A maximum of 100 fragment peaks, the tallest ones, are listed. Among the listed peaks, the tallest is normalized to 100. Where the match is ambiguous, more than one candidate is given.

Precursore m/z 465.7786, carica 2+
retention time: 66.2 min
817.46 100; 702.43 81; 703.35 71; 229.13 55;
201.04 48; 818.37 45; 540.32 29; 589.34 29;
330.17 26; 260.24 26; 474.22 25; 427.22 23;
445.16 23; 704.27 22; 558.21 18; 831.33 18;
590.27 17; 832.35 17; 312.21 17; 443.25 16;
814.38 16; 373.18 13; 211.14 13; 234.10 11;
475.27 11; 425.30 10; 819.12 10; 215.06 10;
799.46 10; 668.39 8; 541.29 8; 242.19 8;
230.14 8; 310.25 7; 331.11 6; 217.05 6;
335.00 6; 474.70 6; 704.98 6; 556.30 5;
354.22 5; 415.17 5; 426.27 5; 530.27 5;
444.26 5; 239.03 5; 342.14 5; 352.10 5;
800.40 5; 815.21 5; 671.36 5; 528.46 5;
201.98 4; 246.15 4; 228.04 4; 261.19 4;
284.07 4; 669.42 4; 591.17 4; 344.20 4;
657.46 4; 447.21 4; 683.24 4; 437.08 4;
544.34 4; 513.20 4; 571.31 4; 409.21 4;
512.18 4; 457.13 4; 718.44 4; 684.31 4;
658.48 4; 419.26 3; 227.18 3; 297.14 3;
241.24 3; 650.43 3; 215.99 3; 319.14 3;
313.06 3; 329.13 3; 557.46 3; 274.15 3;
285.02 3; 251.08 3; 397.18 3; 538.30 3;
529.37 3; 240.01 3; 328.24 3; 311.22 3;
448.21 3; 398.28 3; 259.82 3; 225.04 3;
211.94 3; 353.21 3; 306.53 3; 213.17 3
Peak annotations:
260.24: y2 +LK
373.18: y3 +L
474.22: y4 +T
589.34: y5 +D
702.43: y6 +L
817.46: y7 +D
229.13: b2 +LD
342.14: b3 +L
558.21: b5 +DT
671.36: b6 +L
242.19: y2-H2O
571.31: y5-H2O
799.46: y7-H2O
211.14: b2-H2O
540.32: b5-H2O
201.04: a2
541.29: b5-H2O iso1
818.37: y7 iso1
Best match: LDLDTLLK
Chance of being right: 99%
Calculated monoisotopic mass: 929.5433 Da; Backbone bonds with an ion: 6 of 7; Observed mass: 929.543 Da

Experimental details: Sample origin: Arabidopsis thaliana. Experimental condition: genotype: DCS6 overexpression (YFP tag); treatment: immunoprecipitation bait DCS6 (YFP tag). Protein digestion was performed with trypsin. Instrument = Orbitrap Fusion; fragmentation = HCD. Low-resolution MS/MS; allow 0.5 m/z on fragment masses.